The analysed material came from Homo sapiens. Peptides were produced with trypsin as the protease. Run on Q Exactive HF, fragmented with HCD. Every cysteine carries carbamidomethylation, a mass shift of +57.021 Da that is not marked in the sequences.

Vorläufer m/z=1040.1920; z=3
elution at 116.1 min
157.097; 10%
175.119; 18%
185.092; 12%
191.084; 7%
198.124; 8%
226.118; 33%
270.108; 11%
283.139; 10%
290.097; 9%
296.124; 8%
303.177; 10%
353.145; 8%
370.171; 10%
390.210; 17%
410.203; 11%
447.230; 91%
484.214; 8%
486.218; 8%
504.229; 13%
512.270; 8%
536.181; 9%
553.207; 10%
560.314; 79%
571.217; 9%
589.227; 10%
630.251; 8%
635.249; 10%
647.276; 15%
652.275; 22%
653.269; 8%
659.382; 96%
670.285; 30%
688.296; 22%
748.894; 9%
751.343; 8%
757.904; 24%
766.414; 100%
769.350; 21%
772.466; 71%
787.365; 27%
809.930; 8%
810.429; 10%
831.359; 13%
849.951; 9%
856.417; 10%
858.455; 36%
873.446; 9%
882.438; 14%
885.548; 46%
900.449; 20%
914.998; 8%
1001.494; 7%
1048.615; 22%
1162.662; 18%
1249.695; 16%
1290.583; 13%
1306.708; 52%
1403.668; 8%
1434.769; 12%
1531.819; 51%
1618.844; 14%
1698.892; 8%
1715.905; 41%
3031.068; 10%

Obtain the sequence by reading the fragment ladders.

The precursor is at m/z 1040.1920, its charge is 3+, and its neutral mass is 3117.554 Da.

Starting from water plus a proton (19.018), the y series reads from the C-terminus:
y1 175.119: +156.101 = R
y2 303.177: +128.058 = Q
y3 390.210: +87.033 = S
y4 447.230: +57.020 = G
y5 560.314: +113.084 = L/I
y6 659.382: +99.068 = V
y7 772.466: +113.084 = L/I
y8 885.548: +113.082 = L/I
y9 1048.615: +163.067 = Y
y10 1162.662: +114.047 = N
y11 1249.695: +87.033 = S
y12 1306.708: +57.013 = G
y13 1434.769: +128.061 = Q
y14 1531.819: +97.050 = P
y15 1618.844: +87.025 = S
y16 1715.905: +97.061 = P
Remainder from the last y ion to MH+: 1402.66 = a gap, not read here

The b ions, taken from the N-terminus, build up from a proton (1.007):
b(n) 589.227: +588.220 = a gap, not read here
b(n) 688.296: +99.069 = V
b(n) 787.365: +99.069 = V
b(n) 900.449: +113.084 = L/I
b(n) 1001.494: +101.045 = T
b(n) 1290.583: +289.089 = maybe C(+57.02) + E; order not shown
b(n) 1403.668: +113.085 = L/I

What the steps support is [588.220 Da]VVLT[289.089 Da]LPSPQGSNYLLVLGSQR; they leave the rest open. L is written for L/I.

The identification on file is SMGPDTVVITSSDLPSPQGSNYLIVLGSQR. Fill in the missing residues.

588.220 = SMGPDT (calculated 588.221)
289.089 = SSD (calculated 289.091)
Whole peptide: calculated 3117.565 Da, measured 3117.554.

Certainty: 99%
Matched peaks: 157.10 is int(PS-CO); 175.12 is y1; 185.09 is int(PS); 191.08 is a2; 198.12 is int(PQ-CO); 226.12 is int(PQ); 270.11 is int(GPD); 283.14 is int(PQG); 290.10 is int(SSD); 303.18 is y2; 370.17 is int(SPQG); 390.21 is y3; 410.20 is int(PSPQ); 447.23 is y4; 484.21 is int(PQGSN); 512.27 is int(PDTVV); 560.31 is y5; 571.22 is b6-H2O; 589.23 is b6; 647.28 is int(PQGSNY); 659.38 is y6; 670.29 is b7-H2O; 688.30 is b7; 757.90 is y14-NH3^2+; 766.41 is y14^2+; 769.35 is b8-H2O; 772.47 is y7; 787.37 is b8; 809.93 is y15^2+; 810.43 is y15^2+ M+1; 849.95 is y16-NH3^2+; 858.46 is y16^2+; 882.44 is b9-H2O; 885.55 is y8; 900.45 is b9; 915.00 is y17^2+; 1001.49 is b10; 1048.62 is y9; 1162.66 is y10; 1249.70 is y11; 1290.58 is b13; 1306.71 is y12; 1403.67 is b14; 1434.77 is y13; 1531.82 is y14; 1618.84 is y15; 1698.89 is y16-NH3; 1715.91 is y16